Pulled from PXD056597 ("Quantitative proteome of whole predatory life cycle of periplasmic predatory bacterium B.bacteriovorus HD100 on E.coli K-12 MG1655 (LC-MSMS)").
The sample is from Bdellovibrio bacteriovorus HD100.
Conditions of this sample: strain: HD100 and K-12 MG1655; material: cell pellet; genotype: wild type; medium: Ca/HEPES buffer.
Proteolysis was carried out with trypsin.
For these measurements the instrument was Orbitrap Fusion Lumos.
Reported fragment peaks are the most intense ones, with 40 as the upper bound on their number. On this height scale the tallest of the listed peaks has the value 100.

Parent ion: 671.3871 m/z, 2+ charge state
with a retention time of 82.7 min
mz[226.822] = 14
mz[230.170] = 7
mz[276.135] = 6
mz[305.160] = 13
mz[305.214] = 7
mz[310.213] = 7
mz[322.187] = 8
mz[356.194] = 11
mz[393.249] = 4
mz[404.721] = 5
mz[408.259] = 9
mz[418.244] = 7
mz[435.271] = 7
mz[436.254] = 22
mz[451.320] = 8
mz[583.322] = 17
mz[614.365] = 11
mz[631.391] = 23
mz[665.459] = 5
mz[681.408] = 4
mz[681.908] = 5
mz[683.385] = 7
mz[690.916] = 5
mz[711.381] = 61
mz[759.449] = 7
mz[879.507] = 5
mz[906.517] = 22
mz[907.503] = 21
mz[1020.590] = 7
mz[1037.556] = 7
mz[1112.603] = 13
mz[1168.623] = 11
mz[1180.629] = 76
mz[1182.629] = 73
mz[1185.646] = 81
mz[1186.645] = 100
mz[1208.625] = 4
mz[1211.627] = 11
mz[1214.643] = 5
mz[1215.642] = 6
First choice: (tmtpro)-MFQPVIFR
Posterior probability: 99%
Also possible: none found
Theoretical neutral mass: 1340.7600 Da
Intensity explained: 36%
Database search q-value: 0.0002
Protein match: Pmm protein (pmm, Q6MRQ8)
Location: 1-8
Taxon: Bdellovibrio bacteriovorus
Measured neutral mass: 1340.760 Da
Order not shown by the fragments: P4-V5, F7-R8
Labelled peaks: b3 = 711.381, y5 = 631.391, b1 = 436.254, y7 = 906.517, b5 = 907.503, b2 = 583.322, y2-17 = 305.160, y5-17 = 614.365, a1 = 408.259, y2 = 322.187, y3 = 435.271, int. PVI = 310.213, y6 = 759.449, b6 = 1020.590, y3-17 = 418.244, a3 = 683.385, intact tag = 305.214, a5 = 879.507